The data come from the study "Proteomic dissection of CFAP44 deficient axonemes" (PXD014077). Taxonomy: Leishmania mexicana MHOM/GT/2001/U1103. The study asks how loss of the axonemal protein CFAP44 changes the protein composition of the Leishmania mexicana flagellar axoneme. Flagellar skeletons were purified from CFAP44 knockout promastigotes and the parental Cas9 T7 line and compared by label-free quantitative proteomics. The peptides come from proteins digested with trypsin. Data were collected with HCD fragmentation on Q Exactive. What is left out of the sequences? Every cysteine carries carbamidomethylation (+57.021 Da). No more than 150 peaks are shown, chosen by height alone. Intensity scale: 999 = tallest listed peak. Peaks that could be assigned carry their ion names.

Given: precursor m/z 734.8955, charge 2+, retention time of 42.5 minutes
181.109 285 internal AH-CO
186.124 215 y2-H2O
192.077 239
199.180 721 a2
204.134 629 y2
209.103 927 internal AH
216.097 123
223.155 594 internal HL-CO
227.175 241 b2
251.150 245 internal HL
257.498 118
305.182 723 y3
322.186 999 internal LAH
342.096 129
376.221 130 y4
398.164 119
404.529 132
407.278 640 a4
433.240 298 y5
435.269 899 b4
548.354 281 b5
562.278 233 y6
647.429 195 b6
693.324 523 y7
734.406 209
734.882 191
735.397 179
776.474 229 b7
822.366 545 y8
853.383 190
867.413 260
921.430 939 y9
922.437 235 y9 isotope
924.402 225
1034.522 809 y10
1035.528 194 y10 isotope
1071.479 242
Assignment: ILAHLVEMEGATGK
How sure: almost certain, 99%
Modifications: none
Molecular formula: C64H109N17O20S
Calculated mass: 1467.7755 Da
Precursor error: +0.6 ppm
Explained intensity: 83%
Bonds covered: 10 of 13
Taxon: Leishmania mexicana
Order taken from the database: A3-H4, G13-K14